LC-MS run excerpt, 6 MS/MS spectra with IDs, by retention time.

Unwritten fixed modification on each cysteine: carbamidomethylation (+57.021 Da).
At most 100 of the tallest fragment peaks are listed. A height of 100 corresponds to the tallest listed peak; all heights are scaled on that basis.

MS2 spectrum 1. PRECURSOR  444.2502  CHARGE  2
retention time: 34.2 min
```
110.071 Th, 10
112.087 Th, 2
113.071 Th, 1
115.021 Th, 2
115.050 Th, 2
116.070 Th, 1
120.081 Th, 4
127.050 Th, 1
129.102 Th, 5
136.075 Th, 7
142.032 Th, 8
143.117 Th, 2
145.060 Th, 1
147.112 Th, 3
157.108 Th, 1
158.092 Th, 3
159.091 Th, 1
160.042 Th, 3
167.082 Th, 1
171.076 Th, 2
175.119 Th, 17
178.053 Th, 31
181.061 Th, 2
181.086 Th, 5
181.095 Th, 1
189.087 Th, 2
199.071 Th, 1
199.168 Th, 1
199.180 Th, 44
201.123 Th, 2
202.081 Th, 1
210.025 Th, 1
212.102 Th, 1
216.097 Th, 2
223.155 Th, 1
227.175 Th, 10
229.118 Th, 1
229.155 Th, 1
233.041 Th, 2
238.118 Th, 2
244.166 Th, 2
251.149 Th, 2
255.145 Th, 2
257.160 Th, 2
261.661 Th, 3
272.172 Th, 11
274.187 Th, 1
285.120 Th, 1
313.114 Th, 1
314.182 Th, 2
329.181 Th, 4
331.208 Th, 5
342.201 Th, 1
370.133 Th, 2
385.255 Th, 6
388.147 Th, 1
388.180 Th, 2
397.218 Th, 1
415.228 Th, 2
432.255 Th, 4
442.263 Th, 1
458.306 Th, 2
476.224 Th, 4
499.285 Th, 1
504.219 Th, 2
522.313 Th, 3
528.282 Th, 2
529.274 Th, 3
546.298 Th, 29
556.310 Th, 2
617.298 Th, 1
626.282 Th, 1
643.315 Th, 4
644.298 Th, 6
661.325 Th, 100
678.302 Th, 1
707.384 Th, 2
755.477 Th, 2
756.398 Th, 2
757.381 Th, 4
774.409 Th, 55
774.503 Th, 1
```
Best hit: ILDNTGVR (firm)
Ion assignments: 175.119 y(1), 274.187 y(2), 331.208 y(3), 432.255 y(4), 546.298 y(5), 661.325 y(6), 774.409 y(7), 227.175 b(2), 342.201 b(3), 157.108 y(1)-H2O, 158.092 y(1)-NH3, 257.160 y(2)-NH3, 314.182 y(3)-NH3, 415.228 y(4)-NH3, 528.282 y(5)-H2O, 529.274 y(5)-NH3, 643.315 y(6)-H2O, 644.298 y(6)-NH3, 756.398 y(7)-H2O, 757.381 y(7)-NH3, 199.180 a(2), 201.123 internal LD-CO, 216.097 internal NT, 229.118 internal LD, 388.147 internal DNTG, 112.087 imm R-NH3

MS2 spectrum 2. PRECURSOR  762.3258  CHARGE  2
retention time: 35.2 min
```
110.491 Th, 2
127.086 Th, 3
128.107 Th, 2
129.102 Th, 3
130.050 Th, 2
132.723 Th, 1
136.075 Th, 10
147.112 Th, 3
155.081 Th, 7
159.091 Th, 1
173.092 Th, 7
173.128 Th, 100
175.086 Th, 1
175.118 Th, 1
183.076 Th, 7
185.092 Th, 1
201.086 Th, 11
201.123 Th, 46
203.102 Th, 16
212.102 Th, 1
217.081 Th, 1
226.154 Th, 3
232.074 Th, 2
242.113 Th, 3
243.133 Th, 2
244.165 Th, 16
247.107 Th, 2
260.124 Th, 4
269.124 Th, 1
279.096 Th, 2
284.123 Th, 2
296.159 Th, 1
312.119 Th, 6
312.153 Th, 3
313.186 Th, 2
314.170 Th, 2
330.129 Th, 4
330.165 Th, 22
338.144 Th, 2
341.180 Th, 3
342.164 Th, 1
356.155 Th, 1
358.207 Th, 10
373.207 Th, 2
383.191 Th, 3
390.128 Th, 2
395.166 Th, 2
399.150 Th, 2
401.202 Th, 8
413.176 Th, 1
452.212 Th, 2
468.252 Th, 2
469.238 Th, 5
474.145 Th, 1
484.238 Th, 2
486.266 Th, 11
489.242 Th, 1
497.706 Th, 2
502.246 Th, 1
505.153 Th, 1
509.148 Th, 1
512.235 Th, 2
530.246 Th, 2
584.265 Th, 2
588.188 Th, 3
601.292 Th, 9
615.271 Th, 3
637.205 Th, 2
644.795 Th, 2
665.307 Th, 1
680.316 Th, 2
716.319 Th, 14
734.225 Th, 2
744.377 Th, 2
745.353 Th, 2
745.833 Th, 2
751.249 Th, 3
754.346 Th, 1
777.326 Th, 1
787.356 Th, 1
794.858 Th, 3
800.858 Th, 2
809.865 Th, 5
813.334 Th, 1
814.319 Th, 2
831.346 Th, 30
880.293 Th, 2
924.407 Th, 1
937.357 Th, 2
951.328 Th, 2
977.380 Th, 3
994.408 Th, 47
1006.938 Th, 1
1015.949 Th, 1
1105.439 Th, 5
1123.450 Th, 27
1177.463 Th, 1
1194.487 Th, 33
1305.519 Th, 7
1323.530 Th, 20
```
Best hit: SIEAEYDDDQNPK (firm)
Ion assignments: 147.112 y(1), 244.165 y(2), 358.207 y(3), 486.266 y(4), 601.292 y(5), 716.319 y(6), 831.346 y(7), 994.408 y(8), 497.706 y(8) 2+, 1123.450 y(9), 1194.487 y(10), 1323.530 y(11), 201.123 b(2), 330.165 b(3), 401.202 b(4), 530.246 b(5), 129.102 y(1)-H2O, 226.154 y(2)-H2O, 341.180 y(3)-NH3, 468.252 y(4)-H2O, 469.238 y(4)-NH3, 584.265 y(5)-NH3, 813.334 y(7)-H2O, 814.319 y(7)-NH3, 977.380 y(8)-NH3, 1105.439 y(9)-H2O, 1177.463 y(10)-NH3, 1305.519 y(11)-H2O, 312.153 b(3)-H2O, 383.191 b(4)-H2O, 512.235 b(5)-H2O, 173.128 a(2), 373.207 a(4), 502.246 a(5), 173.092 internal EA-CO, 183.076 internal EA-H2O, 201.086 internal EA, 212.102 internal NP, 243.133 internal IE, 279.096 internal YD, 296.159 internal IEA-H2O, 312.119 internal EAE-H2O, 314.170 internal IEA, 330.129 internal EAE, 474.145 internal DDDQ, 509.148 internal YDDD, 136.075 imm Y

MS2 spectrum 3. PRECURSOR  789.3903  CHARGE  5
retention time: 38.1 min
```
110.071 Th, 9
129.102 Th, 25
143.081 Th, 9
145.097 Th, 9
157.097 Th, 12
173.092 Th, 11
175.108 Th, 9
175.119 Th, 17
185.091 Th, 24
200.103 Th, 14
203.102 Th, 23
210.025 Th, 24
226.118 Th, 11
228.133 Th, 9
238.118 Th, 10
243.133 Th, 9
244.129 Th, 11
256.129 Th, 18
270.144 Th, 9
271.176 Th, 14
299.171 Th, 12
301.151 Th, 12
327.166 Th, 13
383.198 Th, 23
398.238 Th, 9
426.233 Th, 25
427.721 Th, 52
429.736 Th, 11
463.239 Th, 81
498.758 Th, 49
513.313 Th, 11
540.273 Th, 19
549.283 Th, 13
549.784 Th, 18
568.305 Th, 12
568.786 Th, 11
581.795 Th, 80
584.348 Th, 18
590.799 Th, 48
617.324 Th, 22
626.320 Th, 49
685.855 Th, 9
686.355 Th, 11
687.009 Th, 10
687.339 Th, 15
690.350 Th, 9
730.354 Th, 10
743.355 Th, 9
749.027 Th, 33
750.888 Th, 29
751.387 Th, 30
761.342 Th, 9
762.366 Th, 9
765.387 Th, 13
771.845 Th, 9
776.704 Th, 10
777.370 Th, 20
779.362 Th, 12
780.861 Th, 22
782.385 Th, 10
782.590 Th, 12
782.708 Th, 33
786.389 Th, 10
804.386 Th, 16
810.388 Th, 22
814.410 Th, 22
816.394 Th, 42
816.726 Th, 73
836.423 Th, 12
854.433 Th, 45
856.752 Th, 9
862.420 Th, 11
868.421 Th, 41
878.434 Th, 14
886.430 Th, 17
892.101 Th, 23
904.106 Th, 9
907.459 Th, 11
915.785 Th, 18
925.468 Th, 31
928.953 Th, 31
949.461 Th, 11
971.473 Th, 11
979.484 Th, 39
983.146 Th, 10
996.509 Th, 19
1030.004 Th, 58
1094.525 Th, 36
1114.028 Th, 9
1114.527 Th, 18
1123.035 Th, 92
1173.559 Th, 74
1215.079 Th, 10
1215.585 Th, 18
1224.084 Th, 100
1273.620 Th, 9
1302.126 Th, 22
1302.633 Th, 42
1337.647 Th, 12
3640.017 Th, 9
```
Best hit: TPAGVAAGTGAAATTAAGVTTGETTTEQQHHESLGEHLRR (good); else PTAGVAAGTGAAATTAAGVTTGETTTEQQHHESLGEHLRR (speculative)
The peaks leave doubt about the order of one residue pair.
Ion assignments, taking the likeliest candidate: 175.119 y(1), 617.324 y(10) 2+, 685.855 y(11) 2+, 878.434 y(14) 2+, 928.953 y(15) 2+, 979.484 y(16) 2+, 1030.004 y(17) 2+, 687.009 y(17) 3+, 1094.525 y(18) 2+, 1123.035 y(19) 2+, 749.027 y(19) 3+, 1173.559 y(20) 2+, 782.708 y(20) 3+, 1224.084 y(21) 2+, 816.394 y(21) 3+, 1273.620 y(22) 2+, 1302.126 y(23) 2+, 868.421 y(23) 3+, 1337.647 y(24) 2+, 892.101 y(24) 3+, 915.785 y(25) 3+, 949.461 y(26) 3+, 983.146 y(27) 3+, 270.144 b(3), 327.166 b(4), 426.233 b(5), 568.305 b(7), 854.433 b(11), 925.468 b(12), 996.509 b(13), 1114.028 y(19)-H2O 2+, 1114.527 y(19)-NH3 2+, 1215.079 y(21)-H2O 2+, 765.387 b(10)-H2O, 836.423 b(11)-H2O, 907.459 b(12)-H2O, 299.171 a(4), 398.238 a(5), 129.102 internal GV-CO, 143.081 internal AA, 145.097 internal AT-CO, 157.097 internal GV, 173.092 internal AT, 175.108 internal TT-CO, 185.091 internal TT-H2O, 200.103 internal AAG, 203.102 internal TT, 226.118 internal PAG, 228.133 internal AGV, 244.129 internal AAT, 301.151 internal AAGT, 110.071 imm H, 686.355 y(11) 2+ 13C, 687.339 y(17) 3+ 13C, 816.726 y(21) 3+ 13C, 1215.585 y(21)-H2O 2+ 13C, 1302.633 y(23) 2+ 13C

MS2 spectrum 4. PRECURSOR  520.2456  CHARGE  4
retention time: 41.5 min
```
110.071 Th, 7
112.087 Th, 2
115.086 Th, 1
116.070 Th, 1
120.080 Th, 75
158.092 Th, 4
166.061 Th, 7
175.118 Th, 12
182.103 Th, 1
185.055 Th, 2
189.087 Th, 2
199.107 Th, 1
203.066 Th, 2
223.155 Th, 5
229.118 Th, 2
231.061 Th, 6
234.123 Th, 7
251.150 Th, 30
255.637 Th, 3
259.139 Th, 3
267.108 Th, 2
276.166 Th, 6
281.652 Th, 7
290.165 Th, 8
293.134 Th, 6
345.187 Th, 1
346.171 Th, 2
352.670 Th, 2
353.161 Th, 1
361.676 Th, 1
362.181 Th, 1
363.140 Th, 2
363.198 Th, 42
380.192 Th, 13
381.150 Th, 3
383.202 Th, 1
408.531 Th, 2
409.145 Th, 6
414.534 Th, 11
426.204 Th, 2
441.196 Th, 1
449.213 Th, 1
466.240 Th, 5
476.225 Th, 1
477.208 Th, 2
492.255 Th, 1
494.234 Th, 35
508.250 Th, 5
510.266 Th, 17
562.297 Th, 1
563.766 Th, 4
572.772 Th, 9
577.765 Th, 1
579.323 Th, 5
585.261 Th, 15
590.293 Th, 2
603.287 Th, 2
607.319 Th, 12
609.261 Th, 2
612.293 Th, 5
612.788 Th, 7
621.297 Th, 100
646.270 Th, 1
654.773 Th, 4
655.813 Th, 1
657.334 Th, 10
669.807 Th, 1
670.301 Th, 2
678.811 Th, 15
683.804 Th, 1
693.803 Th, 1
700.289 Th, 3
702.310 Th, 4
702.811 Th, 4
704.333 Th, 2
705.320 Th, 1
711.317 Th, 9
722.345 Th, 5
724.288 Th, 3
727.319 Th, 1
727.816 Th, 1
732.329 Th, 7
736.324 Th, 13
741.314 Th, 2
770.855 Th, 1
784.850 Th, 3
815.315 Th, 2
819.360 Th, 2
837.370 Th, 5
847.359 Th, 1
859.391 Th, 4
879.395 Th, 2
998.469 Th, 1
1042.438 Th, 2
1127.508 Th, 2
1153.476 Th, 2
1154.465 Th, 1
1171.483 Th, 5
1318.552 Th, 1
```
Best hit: LHENIDDPERSDFFSTR (good); else IHENIDDPERSDFFSTR (speculative)
These differ only by I and L, which have the same mass.
Ion assignments, taking the likeliest candidate: 175.118 y(1), 276.166 y(2), 363.198 y(3), 182.103 y(3) 2+, 510.266 y(4), 255.637 y(4) 2+, 657.334 y(5), 859.391 y(7), 508.250 y(8) 2+, 572.772 y(9) 2+, 621.297 y(10) 2+, 414.534 y(10) 3+, 678.811 y(11) 2+, 736.324 y(12) 2+, 251.150 b(2), 380.192 b(3), 494.234 b(4), 607.319 b(5), 722.345 b(6), 361.676 b(6) 2+, 837.370 b(7), 711.317 b(12) 2+, 784.850 b(13) 2+, 158.092 y(1)-NH3, 259.139 y(2)-NH3, 345.187 y(3)-H2O, 346.171 y(3)-NH3, 492.255 y(4)-H2O, 998.469 y(8)-NH3, 1127.508 y(9)-NH3, 563.766 y(9)-H2O 2+, 612.293 y(10)-H2O 2+, 612.788 y(10)-NH3 2+, 669.807 y(11)-H2O 2+, 670.301 y(11)-NH3 2+, 727.319 y(12)-H2O 2+, 727.816 y(12)-NH3 2+, 362.181 b(3)-H2O, 476.225 b(4)-H2O, 477.208 b(4)-NH3, 590.293 b(5)-NH3, 704.333 b(6)-H2O, 705.320 b(6)-NH3, 352.670 b(6)-H2O 2+, 353.161 b(6)-NH3 2+, 819.360 b(7)-H2O, 702.310 b(12)-H2O 2+, 223.155 a(2), 466.240 a(4), 579.323 a(5), 185.055 internal SD-H2O, 189.087 internal ST, 203.066 internal SD, 229.118 internal ID, 231.061 internal DD, 267.108 internal HE, 363.140 internal HEN-H2O, 381.150 internal HEN, 383.202 internal PER, 441.196 internal IDDP, 585.261 internal PERSD, 732.329 internal PERSDF, 110.071 imm H, 112.087 imm R-NH3, 120.080 imm F, 702.811 b(12)-H2O 2+ 13C

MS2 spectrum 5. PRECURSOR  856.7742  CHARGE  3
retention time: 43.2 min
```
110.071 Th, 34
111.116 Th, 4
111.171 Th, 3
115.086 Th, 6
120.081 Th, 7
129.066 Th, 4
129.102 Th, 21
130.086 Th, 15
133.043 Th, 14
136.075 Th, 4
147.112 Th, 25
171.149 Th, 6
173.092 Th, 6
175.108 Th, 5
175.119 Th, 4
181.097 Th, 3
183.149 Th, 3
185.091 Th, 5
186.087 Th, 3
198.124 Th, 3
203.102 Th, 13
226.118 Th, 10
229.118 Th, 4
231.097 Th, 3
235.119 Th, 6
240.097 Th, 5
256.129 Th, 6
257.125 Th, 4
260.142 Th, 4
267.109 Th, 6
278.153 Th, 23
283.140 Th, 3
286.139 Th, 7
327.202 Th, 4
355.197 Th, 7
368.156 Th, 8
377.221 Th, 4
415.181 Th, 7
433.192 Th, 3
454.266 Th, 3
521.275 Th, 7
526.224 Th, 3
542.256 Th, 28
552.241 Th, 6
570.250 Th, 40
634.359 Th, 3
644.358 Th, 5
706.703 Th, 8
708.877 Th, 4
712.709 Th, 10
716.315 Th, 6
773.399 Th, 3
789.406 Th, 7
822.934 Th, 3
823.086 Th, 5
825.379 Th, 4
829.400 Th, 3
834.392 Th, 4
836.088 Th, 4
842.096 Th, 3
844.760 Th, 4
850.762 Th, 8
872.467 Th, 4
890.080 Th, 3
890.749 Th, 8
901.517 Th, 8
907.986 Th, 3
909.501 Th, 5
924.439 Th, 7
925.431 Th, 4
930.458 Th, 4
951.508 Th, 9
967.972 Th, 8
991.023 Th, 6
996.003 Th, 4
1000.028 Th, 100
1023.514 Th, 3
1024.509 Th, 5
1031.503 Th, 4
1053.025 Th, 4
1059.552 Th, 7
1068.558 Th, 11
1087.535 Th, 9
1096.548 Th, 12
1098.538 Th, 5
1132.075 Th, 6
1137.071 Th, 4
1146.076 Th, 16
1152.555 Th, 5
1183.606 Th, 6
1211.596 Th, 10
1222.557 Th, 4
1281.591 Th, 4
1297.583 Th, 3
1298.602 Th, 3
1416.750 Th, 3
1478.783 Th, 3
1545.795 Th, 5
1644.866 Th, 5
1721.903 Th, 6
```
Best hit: TTTEHPSAVVEETERPGIIGSVMK (firm)
Ion assignments: 147.112 y(1), 278.153 y(2), 377.221 y(3), 521.275 y(5), 634.359 y(6), 901.517 y(9), 644.358 y(12) 2+, 1416.750 y(13), 708.877 y(13) 2+, 1545.795 y(14), 773.399 y(14) 2+, 1644.866 y(15), 822.934 y(15) 2+, 872.467 y(16) 2+, 907.986 y(17) 2+, 951.508 y(18) 2+, 1000.028 y(19) 2+, 1068.558 y(20) 2+, 1183.606 y(22) 2+, 789.406 y(22) 3+, 823.086 y(23) 3+, 203.102 b(2), 433.192 b(4), 570.250 b(5), 825.379 b(8), 924.439 b(9), 1023.514 b(10), 1152.555 b(11), 1281.591 b(12), 834.392 b(15) 2+, 967.972 b(18) 2+, 1024.509 b(19) 2+, 1053.025 b(20) 2+, 1096.548 b(21) 2+, 1146.076 b(22) 2+, 1211.596 b(23) 2+, 129.102 y(1)-H2O, 130.086 y(1)-NH3, 260.142 y(2)-H2O, 991.023 y(19)-H2O 2+, 1059.552 y(20)-H2O 2+, 185.091 b(2)-H2O, 286.139 b(3)-H2O, 415.181 b(4)-H2O, 552.241 b(5)-H2O, 1087.535 b(21)-H2O 2+, 1137.071 b(22)-H2O 2+, 175.108 a(2), 542.256 a(5), 850.762 precursor-H2O 3+, 229.118 internal VE, 231.097 internal TE, 235.119 internal HP, 256.129 internal PSA, 267.109 internal EH, 355.197 internal PSAV, 368.156 internal TEH, 454.266 internal PSAVV, 110.071 imm H

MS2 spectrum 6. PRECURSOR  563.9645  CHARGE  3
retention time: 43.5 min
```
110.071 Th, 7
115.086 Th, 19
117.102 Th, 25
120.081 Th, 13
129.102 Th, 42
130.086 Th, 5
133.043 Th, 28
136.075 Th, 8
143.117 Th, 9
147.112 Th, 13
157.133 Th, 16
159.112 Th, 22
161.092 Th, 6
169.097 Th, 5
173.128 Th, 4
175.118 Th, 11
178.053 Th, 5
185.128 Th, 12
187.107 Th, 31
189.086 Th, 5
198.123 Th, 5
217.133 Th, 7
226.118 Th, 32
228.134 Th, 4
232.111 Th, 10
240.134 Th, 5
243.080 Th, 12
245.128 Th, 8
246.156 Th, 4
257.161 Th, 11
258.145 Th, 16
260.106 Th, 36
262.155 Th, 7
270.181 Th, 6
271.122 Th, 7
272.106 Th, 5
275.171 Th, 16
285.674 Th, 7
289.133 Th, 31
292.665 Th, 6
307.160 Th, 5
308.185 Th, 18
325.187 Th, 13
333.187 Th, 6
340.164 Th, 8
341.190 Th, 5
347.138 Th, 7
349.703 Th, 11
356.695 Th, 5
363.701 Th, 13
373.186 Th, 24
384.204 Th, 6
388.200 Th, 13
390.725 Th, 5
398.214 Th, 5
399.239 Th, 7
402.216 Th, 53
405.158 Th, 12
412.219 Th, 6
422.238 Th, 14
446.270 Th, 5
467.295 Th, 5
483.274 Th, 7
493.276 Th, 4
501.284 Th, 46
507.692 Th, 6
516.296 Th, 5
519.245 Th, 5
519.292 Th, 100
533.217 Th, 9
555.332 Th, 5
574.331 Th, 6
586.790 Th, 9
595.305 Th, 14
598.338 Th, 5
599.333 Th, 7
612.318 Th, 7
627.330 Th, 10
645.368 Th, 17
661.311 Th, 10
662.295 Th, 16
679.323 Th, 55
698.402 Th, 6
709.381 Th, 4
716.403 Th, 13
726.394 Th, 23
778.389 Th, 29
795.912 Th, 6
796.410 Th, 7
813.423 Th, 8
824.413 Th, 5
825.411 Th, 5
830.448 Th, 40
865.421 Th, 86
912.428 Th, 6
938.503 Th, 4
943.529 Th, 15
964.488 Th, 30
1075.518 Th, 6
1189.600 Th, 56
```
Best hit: VCKIPQVSVCPFQK (firm)
Ion assignments: 147.112 y(1), 275.171 y(2), 422.238 y(3), 519.292 y(4), 679.323 y(5), 340.164 y(5) 2+, 778.389 y(6), 865.421 y(7), 964.488 y(8), 1189.600 y(10), 595.305 y(10) 2+, 795.912 y(13) 2+, 260.106 b(2), 388.200 b(3), 501.284 b(4), 598.338 b(5), 726.394 b(6), 363.701 b(6) 2+, 129.102 y(1)-H2O, 130.086 y(1)-NH3, 257.161 y(2)-H2O, 258.145 y(2)-NH3, 662.295 y(5)-NH3, 1075.518 y(9)-NH3, 586.790 y(10)-NH3 2+, 483.274 b(4)-H2O, 232.111 a(2), 698.402 a(6), 159.112 internal VS-CO, 169.097 internal VS-H2O, 187.107 internal VS, 198.123 internal PQ-CO, 217.133 internal PF-CO, 226.118 internal PQ, 228.134 internal QV, 245.128 internal PF, 289.133 internal CK, 325.187 internal PQV, 347.138 internal SVC, 373.186 internal PFQ, 402.216 internal CKI, 405.158 internal CPF, 412.219 internal PQVS, 467.295 internal KIPQ, 533.217 internal CPFQ, 120.081 imm F, 133.043 imm C(cam), 796.410 y(13) 2+ 13C
Likely co-fragmented peptide: ALINAAQLSAR (2+), giving 175.118 y(1), 185.128 b(2), 246.156 y(2), 333.187 y(3), 446.270 y(4), 574.331 y(5), 645.368 y(6), 716.403 y(7), 830.448 y(8), 943.529 y(9)

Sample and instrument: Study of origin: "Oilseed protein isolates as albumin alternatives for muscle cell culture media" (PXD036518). Alkaline extraction (pH 12.5), acid precipitation (pH 4.5), resolubilization at pH 7.2, 3 kDa ultrafiltration; DTT/IAA, S-trap trypsin digestion; nanoLC C18 100-min gradient, Orbitrap Exploris 480 DDA. Conditions of this sample: organism: Brassica napus; material: rapeseed protein isolate; extract: alkaline extraction, acid precipitation, soluble at pH 7.2, ultrafiltration 3 kDa. Protein cleavage by trypsin. Fragmentation was carried out by HCD, with Orbitrap Exploris 480 as the instrument.